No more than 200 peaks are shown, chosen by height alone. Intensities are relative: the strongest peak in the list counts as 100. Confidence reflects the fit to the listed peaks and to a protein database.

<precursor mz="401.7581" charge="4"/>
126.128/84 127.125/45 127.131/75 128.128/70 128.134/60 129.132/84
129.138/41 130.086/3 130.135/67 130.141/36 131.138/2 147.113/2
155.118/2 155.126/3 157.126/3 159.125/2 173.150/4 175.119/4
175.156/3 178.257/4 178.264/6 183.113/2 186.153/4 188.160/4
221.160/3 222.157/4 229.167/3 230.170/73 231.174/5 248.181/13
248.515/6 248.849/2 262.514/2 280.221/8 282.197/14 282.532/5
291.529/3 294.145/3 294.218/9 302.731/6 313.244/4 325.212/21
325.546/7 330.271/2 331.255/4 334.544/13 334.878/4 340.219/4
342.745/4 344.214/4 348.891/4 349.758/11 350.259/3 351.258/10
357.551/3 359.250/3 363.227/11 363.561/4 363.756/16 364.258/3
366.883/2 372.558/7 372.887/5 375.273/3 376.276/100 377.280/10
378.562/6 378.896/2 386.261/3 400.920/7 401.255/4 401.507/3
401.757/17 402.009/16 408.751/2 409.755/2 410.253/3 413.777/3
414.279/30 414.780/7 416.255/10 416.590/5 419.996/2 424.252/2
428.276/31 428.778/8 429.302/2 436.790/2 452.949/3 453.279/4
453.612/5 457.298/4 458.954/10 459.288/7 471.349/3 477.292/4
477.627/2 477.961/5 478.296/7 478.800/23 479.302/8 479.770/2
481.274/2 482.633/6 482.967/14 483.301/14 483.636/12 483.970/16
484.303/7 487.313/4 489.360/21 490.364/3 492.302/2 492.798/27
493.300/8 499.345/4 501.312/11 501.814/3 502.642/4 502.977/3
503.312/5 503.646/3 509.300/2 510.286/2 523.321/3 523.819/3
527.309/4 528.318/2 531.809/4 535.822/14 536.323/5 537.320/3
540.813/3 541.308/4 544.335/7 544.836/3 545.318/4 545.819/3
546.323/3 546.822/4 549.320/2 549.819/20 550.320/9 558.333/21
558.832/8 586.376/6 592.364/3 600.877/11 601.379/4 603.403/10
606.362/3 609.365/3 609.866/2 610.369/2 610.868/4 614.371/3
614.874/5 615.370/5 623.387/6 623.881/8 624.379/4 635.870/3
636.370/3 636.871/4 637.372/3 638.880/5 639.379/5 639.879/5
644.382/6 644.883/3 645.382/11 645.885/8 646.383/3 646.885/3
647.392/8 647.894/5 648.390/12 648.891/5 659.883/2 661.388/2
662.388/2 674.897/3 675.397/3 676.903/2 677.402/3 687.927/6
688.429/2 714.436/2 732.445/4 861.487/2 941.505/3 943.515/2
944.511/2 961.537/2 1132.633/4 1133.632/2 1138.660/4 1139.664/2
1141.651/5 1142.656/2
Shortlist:
- (+229.16)-K(+229.16)REENLK(+229.16) [0.95]
Mods: a TMT 6/10/11-plex tag on the N-terminus, a TMT 6/10/11-plex tag on K1 and a TMT 6/10/11-plex tag on K7
Precursor mass error: +0.4 ppm
Backbone bonds with an ion: 6 of 6
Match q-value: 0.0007
Measured neutral mass: 1603.003 Da
Fragment matches:
reporter	126.128
reporter	127.125
reporter	127.131
reporter	128.128
reporter	128.134
reporter	129.132
reporter	129.138
reporter	130.135
reporter	130.141
reporter	131.138
intact tag	230.170
intact tag iso1	231.174
b3³⁺	291.529
b1²⁺	294.218
b4³⁺	334.544
b4³⁺ iso1	334.878
y1-NH3	359.250
b2-NH3²⁺	363.756
b2-NH3²⁺ iso1	364.258
b5³⁺	372.558
y1	376.276
y1 iso1	377.280
p⁴⁺	401.757
p⁴⁺ iso1	402.009
b6³⁺	410.253
b3-NH3²⁺	428.276
b3-NH3²⁺ iso1	428.778
b3²⁺	436.790
y2-H2O	471.349
y2	489.360
y2 iso1	490.364
b4-H2O²⁺	492.302
b4-NH3²⁺	492.798
b4-NH3²⁺ iso1	493.300
b4²⁺	501.312
b4²⁺ iso1	501.814
y6²⁺	509.300
b5-NH3²⁺	549.819
b5-NH3²⁺ iso1	550.320
b5²⁺	558.333
b5²⁺ iso1	558.832
y3-NH3	586.376
y3	603.403
b6-NH3²⁺	606.362
b6²⁺	614.874
b6²⁺ iso1	615.370
y4-H2O	714.436
y4	732.445
y5	861.487

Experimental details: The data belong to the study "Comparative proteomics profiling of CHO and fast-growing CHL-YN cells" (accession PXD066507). Species of origin: Cricetulus griseus. Sample details: tmt channels: CHO-K1-IgG cells, CHL-YN-IgG cells, lung tissue (triplicates); fraction: 12. Protease for the digest: trypsin. Acquired on Orbitrap Fusion Lumos with HCD.